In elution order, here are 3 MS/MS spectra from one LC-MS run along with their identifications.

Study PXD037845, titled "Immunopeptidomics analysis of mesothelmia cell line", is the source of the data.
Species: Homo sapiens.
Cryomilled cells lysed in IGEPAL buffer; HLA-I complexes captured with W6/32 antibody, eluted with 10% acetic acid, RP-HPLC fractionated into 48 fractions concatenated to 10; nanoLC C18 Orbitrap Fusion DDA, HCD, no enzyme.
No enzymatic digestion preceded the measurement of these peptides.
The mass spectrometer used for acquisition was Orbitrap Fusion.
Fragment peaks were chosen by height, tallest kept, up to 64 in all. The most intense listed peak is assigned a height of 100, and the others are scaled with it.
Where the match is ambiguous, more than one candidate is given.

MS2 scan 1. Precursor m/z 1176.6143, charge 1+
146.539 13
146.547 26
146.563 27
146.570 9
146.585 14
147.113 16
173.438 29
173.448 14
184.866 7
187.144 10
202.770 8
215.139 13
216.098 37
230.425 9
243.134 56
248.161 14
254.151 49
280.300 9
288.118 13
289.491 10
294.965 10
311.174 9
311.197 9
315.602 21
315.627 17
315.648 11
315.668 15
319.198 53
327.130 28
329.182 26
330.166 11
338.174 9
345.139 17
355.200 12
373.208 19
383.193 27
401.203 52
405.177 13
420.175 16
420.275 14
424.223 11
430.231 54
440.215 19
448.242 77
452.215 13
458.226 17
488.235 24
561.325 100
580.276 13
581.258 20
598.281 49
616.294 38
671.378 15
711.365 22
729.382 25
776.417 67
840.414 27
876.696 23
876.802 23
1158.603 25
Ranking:
1. GTLESQLEATK | firm
Mods: none
Formula: C49H85N13O20
Intensity explained: 63%
Labelled peaks:
mz,ion
147.113,y1
248.161,y2
319.198,y3
448.242,y4
561.325,y5
776.417,y7
401.203,b4
488.235,b5
616.294,b6
729.382,b7
430.231,y4-18
671.378,y6-18
598.281,b6-18
711.365,b7-18
840.414,b8-18
373.208,a4
1158.603,precursor-18
187.144,int. TL-28
215.139,int. TL
216.098,int. SQ
243.134,int. LE
311.174,int. SQL-18
327.130,int. ESQ-18
329.182,int. SQL
330.166,int. LES
345.139,int. ESQ
458.226,int. LESQ

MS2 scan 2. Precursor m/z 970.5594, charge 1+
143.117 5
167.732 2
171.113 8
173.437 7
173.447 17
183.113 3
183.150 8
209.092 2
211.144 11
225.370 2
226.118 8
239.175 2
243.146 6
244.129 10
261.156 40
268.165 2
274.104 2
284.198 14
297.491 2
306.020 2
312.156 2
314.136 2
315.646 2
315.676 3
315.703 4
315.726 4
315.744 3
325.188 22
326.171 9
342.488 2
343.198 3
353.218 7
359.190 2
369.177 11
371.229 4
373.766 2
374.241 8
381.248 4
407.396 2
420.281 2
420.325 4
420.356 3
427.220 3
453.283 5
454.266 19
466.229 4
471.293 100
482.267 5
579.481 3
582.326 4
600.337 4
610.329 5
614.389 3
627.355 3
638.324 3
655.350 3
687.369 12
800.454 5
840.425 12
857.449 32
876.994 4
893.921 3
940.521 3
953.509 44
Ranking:
1. GIISEPLNK | firm
Mods: none
Formula: C43H75N11O14
Intensity explained: 54%
Labelled peaks:
mz,ion
261.156,y2
374.241,y3
471.293,y4
600.337,y5
687.369,y6
800.454,y7
171.113,b2
284.198,b3
371.229,b4
243.146,y2-18
453.283,y4-18
454.266,y4-17
582.326,y5-18
353.218,b4-18
482.267,b5-18
143.117,a2
183.150,int. PL-28
211.144,int. PL
314.136,int. SEP
325.188,int. PLN
427.220,int. ISEP

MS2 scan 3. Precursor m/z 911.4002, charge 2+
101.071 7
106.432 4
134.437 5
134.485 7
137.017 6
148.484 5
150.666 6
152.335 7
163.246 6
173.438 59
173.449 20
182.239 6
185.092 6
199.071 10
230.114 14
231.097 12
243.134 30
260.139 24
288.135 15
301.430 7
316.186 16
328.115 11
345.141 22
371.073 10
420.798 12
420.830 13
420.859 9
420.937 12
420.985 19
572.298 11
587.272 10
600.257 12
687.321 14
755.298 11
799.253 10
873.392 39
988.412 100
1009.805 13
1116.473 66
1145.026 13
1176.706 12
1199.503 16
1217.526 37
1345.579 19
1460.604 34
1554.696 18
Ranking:
1. TWQRDGEDQTQDTEL | firm
Mods: none
Formula: C74H112N22O32
Intensity explained: 59%
Labelled peaks:
mz,ion
288.135,b2
572.298,b4
687.321,b5
873.392,b7
988.412,b8
1116.473,b9
1217.526,b10
1345.579,b11
1460.604,b12
243.134,y2-18
587.272,y5-18
1199.503,b10-18
600.257,b10-18^2
260.139,a2
230.114,int. QT
231.097,int. TE
345.141,int. DQT
101.071,Q immonium